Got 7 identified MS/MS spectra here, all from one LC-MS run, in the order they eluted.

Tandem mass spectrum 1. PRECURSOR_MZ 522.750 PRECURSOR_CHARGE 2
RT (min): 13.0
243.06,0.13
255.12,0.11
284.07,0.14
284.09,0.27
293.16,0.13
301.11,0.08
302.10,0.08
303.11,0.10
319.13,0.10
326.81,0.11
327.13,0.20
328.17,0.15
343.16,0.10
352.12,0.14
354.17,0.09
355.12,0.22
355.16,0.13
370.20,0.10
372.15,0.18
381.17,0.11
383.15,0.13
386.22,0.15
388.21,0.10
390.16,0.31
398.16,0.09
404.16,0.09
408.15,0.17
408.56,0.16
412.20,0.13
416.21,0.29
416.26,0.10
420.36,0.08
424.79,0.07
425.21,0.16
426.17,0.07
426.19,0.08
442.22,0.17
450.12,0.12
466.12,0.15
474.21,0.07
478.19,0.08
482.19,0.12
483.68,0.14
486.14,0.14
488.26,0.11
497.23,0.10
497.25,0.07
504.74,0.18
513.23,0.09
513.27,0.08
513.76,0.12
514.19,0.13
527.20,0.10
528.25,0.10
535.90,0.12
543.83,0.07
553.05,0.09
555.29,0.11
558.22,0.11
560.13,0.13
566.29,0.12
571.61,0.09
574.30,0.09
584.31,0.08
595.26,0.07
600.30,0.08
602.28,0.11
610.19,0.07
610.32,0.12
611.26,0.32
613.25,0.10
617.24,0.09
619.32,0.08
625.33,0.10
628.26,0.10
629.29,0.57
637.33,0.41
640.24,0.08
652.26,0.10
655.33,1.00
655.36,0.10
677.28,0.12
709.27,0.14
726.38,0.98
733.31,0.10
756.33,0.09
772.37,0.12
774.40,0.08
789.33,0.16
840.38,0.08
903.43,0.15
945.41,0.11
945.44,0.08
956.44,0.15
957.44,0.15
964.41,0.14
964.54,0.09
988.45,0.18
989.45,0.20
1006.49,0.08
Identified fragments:
| m/z | ion |
|---|---|
| 319.13 | y3 +NDA |
| 390.16 | y4 +A |
| 629.29 | y7 +PAA |
| 416.21 | b4 |
| 513.27 | b5 +P |
| 584.31 | b6 +A |
| 655.33 | b7 +A |
| 328.17 | b7^2 |
| 726.38 | b8 +A |
| 302.10 | y3-17 |
| 372.15 | y4-18 |
| 566.29 | b6-18 |
| 637.33 | b7-18 |
| 412.20 | b9-17^2 |
| 513.76 | precursor-18^2 |
| 355.16 | int GEPA |
ID: TKGEPAAANDA
Confidence: strong
Modified residues: none; Calculated mass: 1043.4884 Da; Intensity explained: 32%; Cleavages seen: 5 of 10; Protein match: Sec translocon accessory complex subunit YajC (CCNA_02071, A0A0H3CB17); Protein's organism: Caulobacter vibrioides; Precursor neutral mass: 1043.485 Da; Order not shown by the fragments: T1-E4, N9-A11

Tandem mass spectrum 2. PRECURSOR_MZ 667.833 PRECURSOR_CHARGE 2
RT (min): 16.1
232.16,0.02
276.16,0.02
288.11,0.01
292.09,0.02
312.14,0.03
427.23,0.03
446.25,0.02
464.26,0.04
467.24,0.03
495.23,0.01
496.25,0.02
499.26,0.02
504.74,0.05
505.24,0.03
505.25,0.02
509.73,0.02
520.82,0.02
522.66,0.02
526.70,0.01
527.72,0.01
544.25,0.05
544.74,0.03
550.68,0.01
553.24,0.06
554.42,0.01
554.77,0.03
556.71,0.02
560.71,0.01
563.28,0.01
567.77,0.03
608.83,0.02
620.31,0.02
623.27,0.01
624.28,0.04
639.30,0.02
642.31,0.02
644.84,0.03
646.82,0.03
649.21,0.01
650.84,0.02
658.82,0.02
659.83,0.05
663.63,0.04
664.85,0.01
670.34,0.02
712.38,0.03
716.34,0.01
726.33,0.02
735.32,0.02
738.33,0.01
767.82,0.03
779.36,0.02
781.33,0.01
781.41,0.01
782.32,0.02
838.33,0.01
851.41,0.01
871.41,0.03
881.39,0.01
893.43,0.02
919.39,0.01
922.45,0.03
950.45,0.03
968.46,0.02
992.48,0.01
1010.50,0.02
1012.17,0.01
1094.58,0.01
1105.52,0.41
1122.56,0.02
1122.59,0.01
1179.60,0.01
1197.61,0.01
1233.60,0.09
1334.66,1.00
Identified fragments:
| m/z | ion |
|---|---|
| 427.23 | y4 |
| 871.41 | y8 |
| 504.74 | y9^2 +H |
| 1105.52 | y10 +P |
| 1233.60 | y11 +K |
| 464.26 | b4 |
| 624.28 | b5 +C[+57.0215] |
| 738.33 | b6 +N |
| 851.41 | b7 +I |
| 505.25 | b9^2 +GT |
| 1122.56 | b10 +I |
| 1179.60 | b11 +G |
| 544.25 | y10-18^2 |
| 446.25 | b4-18 |
| 992.48 | b9-17 |
| 496.25 | b9-18^2 |
| 1094.58 | a10 |
| 658.82 | precursor-18^2 |
| 1334.66 | precursor |
ID: TKPHC[+57.0215]NIGTIGH
Confidence: very strong
Modified residues: carbamidomethylation on C5; Calculated mass: 1333.6561 Da; Intensity explained: 62%; Cleavages seen: 11 of 11; Protein match: Elongation factor Tu (tufA, Q99QM0); Protein's organism: Caulobacter vibrioides; Precursor neutral mass: 1333.651 Da; Order not shown by the fragments: none

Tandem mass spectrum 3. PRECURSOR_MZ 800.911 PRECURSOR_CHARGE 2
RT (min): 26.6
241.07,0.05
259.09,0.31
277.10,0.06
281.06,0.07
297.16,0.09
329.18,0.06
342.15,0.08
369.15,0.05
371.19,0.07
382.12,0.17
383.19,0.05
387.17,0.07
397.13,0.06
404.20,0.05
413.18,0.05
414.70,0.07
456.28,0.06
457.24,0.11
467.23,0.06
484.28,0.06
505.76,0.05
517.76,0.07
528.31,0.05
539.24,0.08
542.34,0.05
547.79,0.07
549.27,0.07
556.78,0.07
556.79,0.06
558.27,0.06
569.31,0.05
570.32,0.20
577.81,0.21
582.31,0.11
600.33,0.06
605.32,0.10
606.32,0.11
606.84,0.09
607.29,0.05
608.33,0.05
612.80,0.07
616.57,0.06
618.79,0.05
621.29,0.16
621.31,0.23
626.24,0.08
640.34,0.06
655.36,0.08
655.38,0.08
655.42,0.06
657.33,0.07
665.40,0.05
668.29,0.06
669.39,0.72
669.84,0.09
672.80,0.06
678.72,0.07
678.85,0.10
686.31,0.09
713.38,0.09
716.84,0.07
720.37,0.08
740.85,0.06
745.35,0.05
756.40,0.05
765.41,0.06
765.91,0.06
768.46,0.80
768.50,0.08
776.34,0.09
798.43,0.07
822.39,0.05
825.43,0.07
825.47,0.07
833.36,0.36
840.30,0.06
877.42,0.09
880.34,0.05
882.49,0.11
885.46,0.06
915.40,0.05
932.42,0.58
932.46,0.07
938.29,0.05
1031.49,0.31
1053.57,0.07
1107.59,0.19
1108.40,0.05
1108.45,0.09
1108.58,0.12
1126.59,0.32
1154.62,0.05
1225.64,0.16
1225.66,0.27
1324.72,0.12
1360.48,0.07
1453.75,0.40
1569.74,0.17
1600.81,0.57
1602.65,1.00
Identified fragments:
| m/z | ion |
|---|---|
| 277.10 | y2 +EE |
| 776.34 | y8 |
| 833.36 | y9 +G |
| 932.42 | y10 +V |
| 1031.49 | y11 +V |
| 457.24 | b4 |
| 570.32 | b5 +I |
| 669.39 | b6 +V |
| 768.46 | b7 +V |
| 825.47 | b8 +G |
| 882.49 | b9 +G |
| 1053.57 | b11 +GN |
| 1154.62 | b12 +T |
| 577.81 | b12^2 |
| 1225.66 | b13 +A |
| 1324.72 | b14 +V |
| 1453.75 | b15 +E |
| 259.09 | y2-18 |
| 915.40 | y10-17 |
| 1126.59 | y12-18 |
| 1225.64 | y13-18 |
| 1600.81 | precursor |
| 456.28 | int KDVI |
ID: NKDVIVVGGGNTAVEE
Confidence: very strong
Modified residues: none; Calculated mass: 1599.8104 Da; Intensity explained: 47%; Cleavages seen: 11 of 15; Protein match: Thioredoxin reductase (CCNA_02964, A0A0H3CAF0); Protein's organism: Caulobacter vibrioides; Precursor neutral mass: 1599.807 Da; Order not shown by the fragments: N1-V4, G10-N11

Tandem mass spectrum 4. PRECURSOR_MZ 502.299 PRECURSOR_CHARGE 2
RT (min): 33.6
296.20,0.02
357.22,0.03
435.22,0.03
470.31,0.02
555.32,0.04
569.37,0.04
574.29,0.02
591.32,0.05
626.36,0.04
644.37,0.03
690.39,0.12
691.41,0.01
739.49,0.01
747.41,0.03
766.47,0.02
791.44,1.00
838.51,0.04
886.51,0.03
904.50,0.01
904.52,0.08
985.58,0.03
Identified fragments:
| m/z | ion |
|---|---|
| 435.22 | y4 |
| 591.32 | y5 +R |
| 690.39 | y6 +V |
| 791.44 | y7 +T |
| 904.52 | y8 +I |
| 569.37 | b5 |
| 838.51 | b8 +PTA |
| 574.29 | y5-17 |
| 886.51 | y8-18 |
| 296.20 | b3-18 |
| 357.22 | int TVR |
| 470.31 | int ITVR |
ID: VITVRPTAF
Confidence: very strong
Modified residues: none; Calculated mass: 1002.5862 Da; Intensity explained: 87%; Cleavages seen: 6 of 8; Protein match: Electron transfer flavoprotein subunit alpha (CCNA_00763, A0A0H3C7R1); Protein's organism: Caulobacter vibrioides; Precursor neutral mass: 1002.583 Da; Order not shown by the fragments: P6-A8

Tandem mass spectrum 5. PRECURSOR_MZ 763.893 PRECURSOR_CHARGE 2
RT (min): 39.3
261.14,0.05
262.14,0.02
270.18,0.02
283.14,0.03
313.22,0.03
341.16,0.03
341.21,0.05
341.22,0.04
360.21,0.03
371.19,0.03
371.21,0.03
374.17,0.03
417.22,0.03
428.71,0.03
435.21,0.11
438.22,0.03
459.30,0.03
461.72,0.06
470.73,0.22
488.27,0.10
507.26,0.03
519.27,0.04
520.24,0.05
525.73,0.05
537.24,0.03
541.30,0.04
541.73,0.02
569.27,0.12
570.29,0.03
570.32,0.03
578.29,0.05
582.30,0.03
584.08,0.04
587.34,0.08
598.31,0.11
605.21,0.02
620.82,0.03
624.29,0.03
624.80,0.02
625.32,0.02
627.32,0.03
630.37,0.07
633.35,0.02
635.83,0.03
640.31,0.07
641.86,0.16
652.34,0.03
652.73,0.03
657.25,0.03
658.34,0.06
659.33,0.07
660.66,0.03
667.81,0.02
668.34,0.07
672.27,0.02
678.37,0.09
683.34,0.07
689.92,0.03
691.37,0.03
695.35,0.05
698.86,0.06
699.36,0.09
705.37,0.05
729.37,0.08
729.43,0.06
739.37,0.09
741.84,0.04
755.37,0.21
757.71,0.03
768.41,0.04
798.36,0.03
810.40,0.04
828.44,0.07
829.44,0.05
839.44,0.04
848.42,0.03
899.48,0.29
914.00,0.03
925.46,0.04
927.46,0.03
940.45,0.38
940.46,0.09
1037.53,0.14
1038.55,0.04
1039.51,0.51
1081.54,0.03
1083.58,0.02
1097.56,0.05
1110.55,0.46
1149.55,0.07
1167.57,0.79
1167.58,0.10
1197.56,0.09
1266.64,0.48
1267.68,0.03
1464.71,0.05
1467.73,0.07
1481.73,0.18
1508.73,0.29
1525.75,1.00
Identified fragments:
| m/z | ion |
|---|---|
| 261.14 | y2 +LE |
| 360.21 | y3 +V |
| 488.27 | y5 +AG |
| 587.34 | y6 +V |
| 683.34 | b7 |
| 798.36 | b8 +D |
| 435.21 | b9^2 +A |
| 940.45 | b10 +A |
| 470.73 | b10^2 |
| 1039.51 | b11 +V |
| 1110.55 | b12 +A |
| 1167.57 | b13 +G |
| 1266.64 | b14 +V |
| 461.72 | b10-18^2 |
| 1149.55 | b13-18 |
| 755.37 | precursor-17^2 |
ID: RGSPADVDAAVAGVLE
Confidence: very strong
Modified residues: none; Calculated mass: 1525.7736 Da; Intensity explained: 40%; Cleavages seen: 8 of 15; Protein match: Histidinol dehydrogenase (hisD, Q9A5V1); Protein's organism: Caulobacter vibrioides; Precursor neutral mass: 1525.771 Da; Order not shown by the fragments: R1-V7, L15-E16

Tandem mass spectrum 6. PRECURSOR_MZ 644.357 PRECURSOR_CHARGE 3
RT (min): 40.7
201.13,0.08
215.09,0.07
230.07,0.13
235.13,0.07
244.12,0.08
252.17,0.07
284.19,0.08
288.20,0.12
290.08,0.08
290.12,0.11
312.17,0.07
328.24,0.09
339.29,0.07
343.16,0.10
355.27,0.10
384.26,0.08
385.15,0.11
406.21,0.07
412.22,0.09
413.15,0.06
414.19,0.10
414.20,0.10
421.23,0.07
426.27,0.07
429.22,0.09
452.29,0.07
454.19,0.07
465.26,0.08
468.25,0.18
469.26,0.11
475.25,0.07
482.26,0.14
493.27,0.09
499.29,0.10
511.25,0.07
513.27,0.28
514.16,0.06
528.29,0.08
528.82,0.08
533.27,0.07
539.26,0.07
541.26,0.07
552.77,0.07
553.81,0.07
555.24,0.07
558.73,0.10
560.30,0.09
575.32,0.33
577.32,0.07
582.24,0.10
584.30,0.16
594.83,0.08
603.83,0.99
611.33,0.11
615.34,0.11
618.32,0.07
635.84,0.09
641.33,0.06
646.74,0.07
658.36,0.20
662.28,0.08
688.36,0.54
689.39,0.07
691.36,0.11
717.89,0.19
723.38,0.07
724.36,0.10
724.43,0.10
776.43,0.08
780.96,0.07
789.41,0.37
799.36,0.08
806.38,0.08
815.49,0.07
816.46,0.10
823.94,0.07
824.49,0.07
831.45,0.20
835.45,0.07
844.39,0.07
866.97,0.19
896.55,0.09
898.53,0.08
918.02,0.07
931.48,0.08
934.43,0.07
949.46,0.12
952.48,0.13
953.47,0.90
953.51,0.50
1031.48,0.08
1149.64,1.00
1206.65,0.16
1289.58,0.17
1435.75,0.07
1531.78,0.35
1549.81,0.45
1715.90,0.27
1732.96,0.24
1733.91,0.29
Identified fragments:
| m/z | ion |
|---|---|
| 288.20 | y2 +LR |
| 953.51 | y8 |
| 1149.64 | y10 +PV |
| 575.32 | y10^2 |
| 1206.65 | y11 +G |
| 603.83 | y11^2 |
| 717.89 | y13^2 +DL |
| 831.45 | y15^2 +IN |
| 866.97 | y16^2 +A |
| 611.33 | y17^3 +V |
| 384.26 | y3-17 |
| 468.25 | y8-18^2 |
| 594.83 | y11-18^2 |
| 1531.78 | y14-17 |
| 1715.90 | y16-17 |
| 284.19 | int VAI |
| 343.16 | int IND |
| 414.20 | int AIND |
| 541.26 | int PVETN |
ID: VVAINDLGPVETNAHLLR
Confidence: strong
Modified residues: none; Calculated mass: 1930.0636 Da; Intensity explained: 35%; Cleavages seen: 8 of 17; Protein match: Glyceraldehyde 3-phosphate dehydrogenase (CCNA_03358, A0A0H3CEP3); Protein's organism: Caulobacter vibrioides; Precursor neutral mass: 1930.049 Da; Order not shown by the fragments: I4-N5, D6-L7, P9-V10, E11-L16, L17-R18

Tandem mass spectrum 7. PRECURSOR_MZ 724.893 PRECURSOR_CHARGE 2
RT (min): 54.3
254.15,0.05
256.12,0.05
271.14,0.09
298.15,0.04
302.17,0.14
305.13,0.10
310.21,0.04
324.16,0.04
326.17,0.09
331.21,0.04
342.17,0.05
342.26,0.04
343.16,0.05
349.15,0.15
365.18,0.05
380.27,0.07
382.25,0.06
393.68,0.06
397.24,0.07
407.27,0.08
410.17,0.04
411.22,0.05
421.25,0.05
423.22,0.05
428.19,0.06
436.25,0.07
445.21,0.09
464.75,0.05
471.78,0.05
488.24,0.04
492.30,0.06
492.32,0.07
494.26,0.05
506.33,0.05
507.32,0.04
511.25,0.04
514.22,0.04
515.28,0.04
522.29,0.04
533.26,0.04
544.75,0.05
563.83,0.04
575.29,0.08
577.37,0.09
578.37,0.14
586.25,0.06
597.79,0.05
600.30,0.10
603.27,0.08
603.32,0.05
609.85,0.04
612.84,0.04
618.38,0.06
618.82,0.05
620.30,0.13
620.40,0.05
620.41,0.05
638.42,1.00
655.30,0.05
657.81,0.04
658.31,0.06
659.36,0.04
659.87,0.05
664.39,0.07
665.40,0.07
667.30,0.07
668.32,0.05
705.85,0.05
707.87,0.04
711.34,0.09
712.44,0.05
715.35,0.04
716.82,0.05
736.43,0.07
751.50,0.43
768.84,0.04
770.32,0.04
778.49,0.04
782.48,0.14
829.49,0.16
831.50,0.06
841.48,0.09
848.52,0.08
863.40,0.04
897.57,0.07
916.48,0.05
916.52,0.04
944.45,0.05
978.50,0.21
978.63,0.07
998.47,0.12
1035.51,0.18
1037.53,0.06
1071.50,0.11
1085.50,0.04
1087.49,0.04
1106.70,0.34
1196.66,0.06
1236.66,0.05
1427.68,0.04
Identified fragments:
| m/z | ion |
|---|---|
| 324.16 | y3 +AYA |
| 423.22 | y4 +V |
| 522.29 | y5 +V |
| 829.49 | y8 +PPL |
| 916.52 | y9 +S |
| 349.15 | b3 +ANY |
| 533.26 | b5 +LA |
| 620.30 | b6 +S |
| 1196.66 | b12 |
| 445.21 | b4-17 |
| 603.27 | b6-17 |
ID: ANYLASPPLVVAYA
Confidence: strong
Modified residues: none; Calculated mass: 1447.7711 Da; Intensity explained: 11%; Cleavages seen: 7 of 13; Protein match: Aconitate hydratase (acnA, A0A0H3CE29); Protein's organism: Caulobacter vibrioides; Precursor neutral mass: 1447.771 Da; Order not shown by the fragments: A1-Y3, L4-A5, P7-L9, Y13-A14

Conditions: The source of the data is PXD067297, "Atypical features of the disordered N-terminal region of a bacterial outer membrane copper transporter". The sample was sourced from Caulobacter vibrioides NA1000. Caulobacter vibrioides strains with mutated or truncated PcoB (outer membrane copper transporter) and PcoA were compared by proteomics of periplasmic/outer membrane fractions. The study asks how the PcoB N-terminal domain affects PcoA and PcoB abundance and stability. The sample: strain: NA1000; medium: PYE. The digestion used trypsin. The measurements were made on timsTOF Pro.